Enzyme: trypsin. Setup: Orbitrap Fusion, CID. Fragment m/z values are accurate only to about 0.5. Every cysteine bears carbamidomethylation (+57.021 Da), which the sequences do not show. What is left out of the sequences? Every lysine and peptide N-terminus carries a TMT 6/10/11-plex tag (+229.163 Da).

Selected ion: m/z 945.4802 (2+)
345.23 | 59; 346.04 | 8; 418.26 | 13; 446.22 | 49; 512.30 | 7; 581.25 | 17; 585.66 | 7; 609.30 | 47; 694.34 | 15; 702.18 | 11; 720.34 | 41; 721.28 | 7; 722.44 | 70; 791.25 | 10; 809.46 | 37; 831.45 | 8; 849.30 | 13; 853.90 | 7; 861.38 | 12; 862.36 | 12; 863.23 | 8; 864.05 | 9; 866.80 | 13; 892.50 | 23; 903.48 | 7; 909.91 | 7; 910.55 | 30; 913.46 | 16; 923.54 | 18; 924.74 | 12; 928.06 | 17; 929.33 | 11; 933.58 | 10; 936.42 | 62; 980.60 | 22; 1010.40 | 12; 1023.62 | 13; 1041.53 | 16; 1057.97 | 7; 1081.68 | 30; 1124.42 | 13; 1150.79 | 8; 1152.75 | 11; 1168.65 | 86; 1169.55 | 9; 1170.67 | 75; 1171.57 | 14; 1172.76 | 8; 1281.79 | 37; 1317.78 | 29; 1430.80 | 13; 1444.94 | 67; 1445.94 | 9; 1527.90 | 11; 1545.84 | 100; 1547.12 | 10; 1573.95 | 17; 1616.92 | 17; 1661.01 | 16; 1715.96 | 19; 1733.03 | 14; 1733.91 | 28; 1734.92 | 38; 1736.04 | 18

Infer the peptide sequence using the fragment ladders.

Charge 2+ and m/z 945.4802 put the neutral mass of the precursor at 1888.946 Da.

y ions in order from the C-terminus, measured from water plus a proton (19.018):
y? 345.23: +326.21 = tentatively Y + Y
y? 720.34: +375.11 = an unread stretch
y? 980.60: +260.26 = tentatively E + M, or F + L/I, or L/I + M(+15.99), or P + Y, order unknown
y? 1081.68: +101.08 = T
y? 1168.65: +86.97 = S
y? 1281.79: +113.14 = L/I
y? 1444.94: +163.15 = Y
y? 1573.95: +129.01 = E
Gap between the last y ion and the whole peptide (MH+): 316.00 = S with the terminal +229.16

b series, read from the N-terminus, starting from a proton (1.007):
b2 446.22: +445.21 = tentatively D + T, or E + S, after taking off the terminal +229.16, order unknown
b3 609.30: +163.08 = Y
b4 722.44: +113.14 = L/I
b5 809.46: +87.02 = S
b6 910.55: +101.09 = T
b7 1041.53: +130.98 = M
b8 1170.67: +129.14 = E
b9 1317.78: +147.11 = F
b10 1430.80: +113.02 = L/I
b11 1545.84: +115.04 = D
b12 1616.92: +71.08 = A
b13 1715.96: +99.04 = V
Going from the last b ion to the whole peptide (MH+ minus water): 155.98 = R

Record: peptide SEYLSTMEFLDAVR, matched; mass 1888.944 Da, calculated. The mass differences alone cannot distinguish L from I.

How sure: 0.99
Peaks accounted for:
m/z 345.23: y3
m/z 418.26: a2
m/z 446.22: b2
m/z 609.30: b3
m/z 720.34: y6
m/z 721.28: y6 isotope
m/z 722.44: b4
m/z 809.46: b5
m/z 831.45: y7-H2O
m/z 892.50: b6-H2O
m/z 910.55: b6
m/z 936.42: p-H2O++
m/z 980.60: y8
m/z 1023.62: b7-H2O
m/z 1041.53: b7
m/z 1081.68: y9
m/z 1168.65: y10
m/z 1169.55: y10 isotope
m/z 1170.67: b8
m/z 1171.57: b8 isotope
m/z 1281.79: y11
m/z 1317.78: b9
m/z 1430.80: b10
m/z 1444.94: y12
m/z 1445.94: y12 isotope
m/z 1527.90: b11-H2O
m/z 1545.84: b11
m/z 1573.95: y13
m/z 1616.92: b12
m/z 1715.96: b13